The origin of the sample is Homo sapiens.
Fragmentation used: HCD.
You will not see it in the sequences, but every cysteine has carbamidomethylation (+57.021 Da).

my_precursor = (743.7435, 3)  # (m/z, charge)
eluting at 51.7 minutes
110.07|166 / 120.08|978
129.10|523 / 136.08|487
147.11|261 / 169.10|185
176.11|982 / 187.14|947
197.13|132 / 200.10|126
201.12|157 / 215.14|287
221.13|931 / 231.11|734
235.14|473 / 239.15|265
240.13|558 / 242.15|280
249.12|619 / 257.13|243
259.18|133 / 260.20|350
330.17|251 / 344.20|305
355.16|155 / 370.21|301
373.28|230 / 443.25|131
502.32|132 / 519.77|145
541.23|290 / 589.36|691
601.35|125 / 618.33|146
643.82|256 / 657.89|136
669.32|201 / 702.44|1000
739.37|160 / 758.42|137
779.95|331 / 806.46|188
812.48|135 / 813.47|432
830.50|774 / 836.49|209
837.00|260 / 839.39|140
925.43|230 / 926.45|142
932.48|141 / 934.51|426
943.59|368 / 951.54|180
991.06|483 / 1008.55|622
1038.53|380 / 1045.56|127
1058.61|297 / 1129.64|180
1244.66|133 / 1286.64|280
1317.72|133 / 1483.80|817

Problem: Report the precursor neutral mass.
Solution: In daltons, 2228.209, from (m/z − 1.00728) × 3.

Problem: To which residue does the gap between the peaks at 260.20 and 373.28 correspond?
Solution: The spacing of 113.08 matches leucine or isoleucine (L/I), whose residue mass is 113.08.

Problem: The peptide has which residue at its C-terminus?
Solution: K, lysine.

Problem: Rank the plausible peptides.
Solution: FTLGAQKPAADADLQLSEILK
Chance of being right: 0.99
Other contenders: none close

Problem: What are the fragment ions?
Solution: {"y(1)": 147.11, "y(2)": 260.20, "y(3)": 373.28, "y(3)(2+)": 187.14, "y(4)": 502.32, "y(5)": 589.36, "y(6)": 702.44, "y(7)": 830.50, "y(8)": 943.59, "y(9)": 1058.61, "y(10)": 1129.64, "y(14)": 1483.80, "y(15)(2+)": 806.46, "y(18)(2+)": 934.51, "y(19)(2+)": 991.06, "b(2)": 249.12, "b(6)": 618.33, "b(13)": 1286.64, "b(13)(2+)": 643.82, "y(1)-H2O": 129.10, "y(7)-H2O": 812.48, "y(7)-NH3": 813.47, "b(2)-H2O": 231.11, "b(3)-H2O": 344.20, "a(2)": 221.13, "int. PA": 169.10, "int. TL-H2O": 197.13, "int. AQ": 200.10, "int. LS": 201.12, "int. TL": 215.14, "int. PAA": 240.13, "int. LQ": 242.15, "int. GAQ": 257.13, "int. LSE": 330.17, "int. PAAD": 355.16, "int. LGAQ": 370.21, "int. LSEI": 443.25, "int. PAADAD": 541.23, "Imm-F": 120.08}

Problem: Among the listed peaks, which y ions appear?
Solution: y1, y2, y3, y4, y5, y6, y7, y8, y9, y10, y14, y15, y18 and y19.

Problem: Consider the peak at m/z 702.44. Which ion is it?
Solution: Ion: y(6). m/z: 702.44. Corresponds to the last 6 residues (LSEILK), charge 1+.

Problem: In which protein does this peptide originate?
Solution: Chromodomain-helicase-DNA-binding protein 1-like (CHD1L, Q86WJ1), residues 499 to 519.

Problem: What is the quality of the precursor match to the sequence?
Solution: That is an error of +1.5 ppm, since the calculated m/z is 743.7424.